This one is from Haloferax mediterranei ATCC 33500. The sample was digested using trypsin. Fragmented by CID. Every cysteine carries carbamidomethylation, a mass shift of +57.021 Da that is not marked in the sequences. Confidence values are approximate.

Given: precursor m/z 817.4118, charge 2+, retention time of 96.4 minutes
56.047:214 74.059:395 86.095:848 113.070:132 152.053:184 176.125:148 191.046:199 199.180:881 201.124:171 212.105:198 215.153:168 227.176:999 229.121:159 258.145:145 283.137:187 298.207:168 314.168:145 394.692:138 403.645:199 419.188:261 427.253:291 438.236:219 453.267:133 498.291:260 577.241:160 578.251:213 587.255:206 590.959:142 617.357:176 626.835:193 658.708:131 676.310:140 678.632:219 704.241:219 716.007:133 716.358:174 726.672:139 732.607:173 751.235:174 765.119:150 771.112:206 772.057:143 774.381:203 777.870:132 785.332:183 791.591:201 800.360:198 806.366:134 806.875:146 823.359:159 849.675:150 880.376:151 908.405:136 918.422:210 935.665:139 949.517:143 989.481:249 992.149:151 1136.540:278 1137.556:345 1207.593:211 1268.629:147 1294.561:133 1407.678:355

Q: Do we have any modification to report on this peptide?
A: No modification to report.

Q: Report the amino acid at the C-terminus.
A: Lysine, symbol K.

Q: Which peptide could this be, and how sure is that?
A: LIAEAFAELVEGDEK
Reliability: strong
Also possible: none in contention

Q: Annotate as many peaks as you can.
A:
577.241: y5
676.310: y6
989.481: y9
1136.540: y10
1207.593: y11
1407.678: y13
227.176: b2
298.207: b3
427.253: b4
498.291: b5
258.145: y2-H2O
199.180: a2
314.168: int. IAE
419.188: int. AEAF
86.095: L/I immonium

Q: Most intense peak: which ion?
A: The signal at m/z 227.176 is annotated b2: the first 2 residues (LI), charge 1+.